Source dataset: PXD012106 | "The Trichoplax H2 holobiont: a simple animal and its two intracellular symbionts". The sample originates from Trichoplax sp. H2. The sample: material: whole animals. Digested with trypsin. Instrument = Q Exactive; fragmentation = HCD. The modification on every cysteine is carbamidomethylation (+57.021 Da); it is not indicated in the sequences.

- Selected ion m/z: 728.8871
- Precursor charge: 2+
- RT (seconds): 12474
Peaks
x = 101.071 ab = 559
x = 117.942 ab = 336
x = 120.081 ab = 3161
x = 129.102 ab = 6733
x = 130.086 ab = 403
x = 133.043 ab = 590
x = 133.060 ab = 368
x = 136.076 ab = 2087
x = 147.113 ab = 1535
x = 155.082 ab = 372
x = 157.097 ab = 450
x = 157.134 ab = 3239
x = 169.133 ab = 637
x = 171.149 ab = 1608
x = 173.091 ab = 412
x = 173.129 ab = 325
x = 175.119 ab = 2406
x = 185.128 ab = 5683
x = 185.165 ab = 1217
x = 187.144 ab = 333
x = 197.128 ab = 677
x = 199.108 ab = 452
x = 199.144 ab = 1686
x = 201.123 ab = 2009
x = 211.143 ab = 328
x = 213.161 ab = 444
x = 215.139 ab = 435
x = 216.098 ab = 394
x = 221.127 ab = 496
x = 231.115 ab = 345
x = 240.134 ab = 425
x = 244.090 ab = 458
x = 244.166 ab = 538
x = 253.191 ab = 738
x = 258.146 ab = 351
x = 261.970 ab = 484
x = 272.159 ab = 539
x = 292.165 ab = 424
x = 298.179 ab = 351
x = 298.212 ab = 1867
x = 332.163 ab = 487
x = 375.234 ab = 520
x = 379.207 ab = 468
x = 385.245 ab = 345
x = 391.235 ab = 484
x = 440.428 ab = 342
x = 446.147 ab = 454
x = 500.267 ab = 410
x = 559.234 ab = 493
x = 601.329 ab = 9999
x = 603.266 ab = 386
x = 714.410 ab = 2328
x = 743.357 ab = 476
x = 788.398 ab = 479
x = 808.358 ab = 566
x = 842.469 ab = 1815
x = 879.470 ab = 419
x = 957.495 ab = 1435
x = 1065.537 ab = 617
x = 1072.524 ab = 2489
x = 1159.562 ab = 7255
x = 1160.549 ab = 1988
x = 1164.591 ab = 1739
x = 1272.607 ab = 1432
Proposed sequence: LAISDDQLPESLR (high)
Mods: none
Elemental formula: C62H105N17O23
Precursor mass error: +1.9 ppm
Stretches of unproven order: L1-A2, P9-E10, S11-L12
Ion assignments: 101.071 (imm Q) | 157.134 (a2) | 173.129 (IS-CO internal) | 175.119 (y1) | 185.128 (b2) | 201.123 (IS internal) | 211.143 (LP internal) | 216.098 (DQ-CO internal) | 244.090 (DQ internal) | 272.159 (AIS internal) | 298.212 (b3) | 375.234 (y3) | 385.245 (b4) | 500.267 (b5) | 601.329 (y5) | 714.410 (y6) | 743.357 (b7) | 842.469 (y7) | 957.495 (y8) | 1072.524 (y9) | 1159.562 (y10)